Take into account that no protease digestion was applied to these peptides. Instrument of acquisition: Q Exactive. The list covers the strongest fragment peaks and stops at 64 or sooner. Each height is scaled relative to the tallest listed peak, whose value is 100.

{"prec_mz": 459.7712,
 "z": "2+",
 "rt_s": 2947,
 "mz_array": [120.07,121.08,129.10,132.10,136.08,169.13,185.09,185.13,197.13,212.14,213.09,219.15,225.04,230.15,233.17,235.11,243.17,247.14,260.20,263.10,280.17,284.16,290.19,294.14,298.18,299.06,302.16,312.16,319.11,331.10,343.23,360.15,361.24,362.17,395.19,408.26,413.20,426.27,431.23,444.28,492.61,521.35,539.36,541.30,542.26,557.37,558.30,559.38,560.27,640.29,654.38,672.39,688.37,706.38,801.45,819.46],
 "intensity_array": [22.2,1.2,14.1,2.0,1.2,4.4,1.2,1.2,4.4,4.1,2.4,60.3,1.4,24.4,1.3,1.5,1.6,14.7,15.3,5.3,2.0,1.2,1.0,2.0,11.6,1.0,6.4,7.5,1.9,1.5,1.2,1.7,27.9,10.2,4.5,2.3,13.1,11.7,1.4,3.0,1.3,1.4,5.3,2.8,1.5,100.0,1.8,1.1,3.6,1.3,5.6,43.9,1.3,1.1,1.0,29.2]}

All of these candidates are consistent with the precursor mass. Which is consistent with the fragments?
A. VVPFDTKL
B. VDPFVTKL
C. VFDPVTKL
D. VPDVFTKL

C
b and y ions matched to peaks: 4 for A, 5 for B, 8 for C and 6 for D.

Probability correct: 99%
Peak annotations:
557.37	y5
219.15	a2
672.39	y6
819.46	y7
361.24	y3
230.15	internal-TK
260.20	y2
247.14	b2
413.20	internal-DPVT
426.27	internal-PVTK
298.18	internal-PVT
362.17	b3
312.16	internal-DPV
654.38	y6-H2O
263.10	internal-FD
539.36	y5-H2O
197.13	internal-PV
169.13	internal-PV-CO
212.14	internal-TK-H2O
213.09	internal-DP
280.17	internal-PVT-H2O
132.10	y1
360.15	internal-FDP
243.17	y2-NH3
235.11	internal-FD-CO
343.23	y3-H2O
185.09	internal-DP-CO
801.45	y7-H2O